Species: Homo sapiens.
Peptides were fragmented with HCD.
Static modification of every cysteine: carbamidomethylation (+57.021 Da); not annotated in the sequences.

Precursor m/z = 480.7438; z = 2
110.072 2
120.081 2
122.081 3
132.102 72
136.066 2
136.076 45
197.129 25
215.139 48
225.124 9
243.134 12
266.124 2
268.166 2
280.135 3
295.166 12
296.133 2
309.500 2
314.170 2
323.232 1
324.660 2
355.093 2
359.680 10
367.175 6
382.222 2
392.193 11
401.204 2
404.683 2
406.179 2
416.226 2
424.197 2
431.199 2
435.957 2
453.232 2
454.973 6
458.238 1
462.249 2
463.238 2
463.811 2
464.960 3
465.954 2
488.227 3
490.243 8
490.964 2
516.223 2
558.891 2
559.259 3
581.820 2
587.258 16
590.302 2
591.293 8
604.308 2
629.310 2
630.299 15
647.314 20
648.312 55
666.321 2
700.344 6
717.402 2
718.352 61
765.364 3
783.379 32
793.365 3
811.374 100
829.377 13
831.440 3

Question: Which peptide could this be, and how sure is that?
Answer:
  ELAGHTGYL [99%]

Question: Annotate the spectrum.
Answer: 132.102 y1, 295.166 y2, 453.232 y4, 647.314 y6, 718.352 y7, 359.680 y7++, 831.440 y8, 416.226 y8++, 243.134 b2, 314.170 b3, 666.321 b7, 829.377 b8, 629.310 y6-H2O, 700.344 y7-H2O, 225.124 b2-H2O, 490.243 b5-H2O, 591.293 b6-H2O, 648.312 b7-H2O, 324.660 b7-H2O++, 811.374 b8-H2O, 215.139 a2, 266.124 internal AGH, 296.133 internal GHT, 367.175 internal AGHT, 110.072 imm H, 136.076 imm Y